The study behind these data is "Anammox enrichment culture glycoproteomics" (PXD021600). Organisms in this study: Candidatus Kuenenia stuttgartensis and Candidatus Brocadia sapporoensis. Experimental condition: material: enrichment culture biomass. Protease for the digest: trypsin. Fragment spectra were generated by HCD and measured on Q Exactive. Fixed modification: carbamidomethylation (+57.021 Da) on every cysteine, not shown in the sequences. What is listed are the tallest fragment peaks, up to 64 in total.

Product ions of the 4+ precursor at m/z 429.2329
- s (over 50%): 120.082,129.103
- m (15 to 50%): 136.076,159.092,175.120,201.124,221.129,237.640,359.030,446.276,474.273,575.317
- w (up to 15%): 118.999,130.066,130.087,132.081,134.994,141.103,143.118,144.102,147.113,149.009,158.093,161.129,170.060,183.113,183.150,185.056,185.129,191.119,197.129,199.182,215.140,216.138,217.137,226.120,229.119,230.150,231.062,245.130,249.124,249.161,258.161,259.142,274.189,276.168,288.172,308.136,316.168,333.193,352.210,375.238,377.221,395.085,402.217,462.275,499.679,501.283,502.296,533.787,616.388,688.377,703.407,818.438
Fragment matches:
175.120,y1 +R
276.168,y2 +T
375.238,y3 +V
446.276,y4 +A
575.317,y5 +E
703.407,y6 +K
352.210,y6^2+
818.438,y7 +D
533.787,y9^2+ +TF
216.138,b2 +SK
402.217,b3 +W
501.283,b4 +V
158.093,y1-NH3
258.161,y2-H2O
259.142,y2-NH3
316.168,b5-NH3^2+
120.082,immonium F
159.092,immonium W
Likeliest peptide: SKWVFTFDKEAVTR
Reliability: 99%
Other candidates: none
Monoisotopic mass: 1712.8886 Da
Bond coverage: 11 of 13
Order taken from the database: S1-K2, T6-F7